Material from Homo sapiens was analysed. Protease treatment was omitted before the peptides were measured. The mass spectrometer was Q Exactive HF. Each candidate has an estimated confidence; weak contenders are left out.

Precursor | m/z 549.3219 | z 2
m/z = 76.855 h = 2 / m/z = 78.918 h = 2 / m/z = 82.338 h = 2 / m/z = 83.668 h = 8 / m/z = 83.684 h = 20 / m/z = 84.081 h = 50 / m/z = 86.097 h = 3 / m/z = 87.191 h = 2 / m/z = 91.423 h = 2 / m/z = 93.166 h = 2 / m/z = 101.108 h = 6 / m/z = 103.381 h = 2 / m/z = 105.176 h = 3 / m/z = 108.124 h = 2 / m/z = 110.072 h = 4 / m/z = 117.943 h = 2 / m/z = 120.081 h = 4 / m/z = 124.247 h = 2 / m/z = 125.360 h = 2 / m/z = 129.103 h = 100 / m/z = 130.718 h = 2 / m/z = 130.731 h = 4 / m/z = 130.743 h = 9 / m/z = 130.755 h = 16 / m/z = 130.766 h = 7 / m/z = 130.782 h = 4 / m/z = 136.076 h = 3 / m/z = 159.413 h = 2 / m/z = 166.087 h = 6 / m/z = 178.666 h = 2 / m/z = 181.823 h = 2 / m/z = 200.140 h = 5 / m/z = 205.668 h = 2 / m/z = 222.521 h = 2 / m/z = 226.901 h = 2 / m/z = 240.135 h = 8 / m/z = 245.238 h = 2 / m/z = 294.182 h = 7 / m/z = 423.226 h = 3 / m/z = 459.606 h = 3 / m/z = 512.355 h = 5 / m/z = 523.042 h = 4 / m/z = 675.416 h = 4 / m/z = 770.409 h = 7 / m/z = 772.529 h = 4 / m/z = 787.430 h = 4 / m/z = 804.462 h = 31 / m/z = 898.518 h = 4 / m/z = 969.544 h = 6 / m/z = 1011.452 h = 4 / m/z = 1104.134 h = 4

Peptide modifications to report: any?
Modifications to report: none.

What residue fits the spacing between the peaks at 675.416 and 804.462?
It works out to 129.046, which fits glutamate (E) (residue mass 129.043).

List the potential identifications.
KAKAIYEKF 0.99

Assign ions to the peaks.
166.087: y1 +F
294.182: y2 +K
423.226: y3 +E
770.409: y6 +AIY
898.518: y7 +K
969.544: y8 +A
200.140: b2 +KA
512.355: b5 +KAI
675.416: b6 +Y
804.462: b7 +E
787.430: b7-NH3
101.108: a1
84.081: immonium K-NH3
86.097: immonium L/I
120.081: immonium F
136.076: immonium Y

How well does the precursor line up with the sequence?
Using the theoretical m/z of 549.3213, one obtains an error of +1.1 ppm.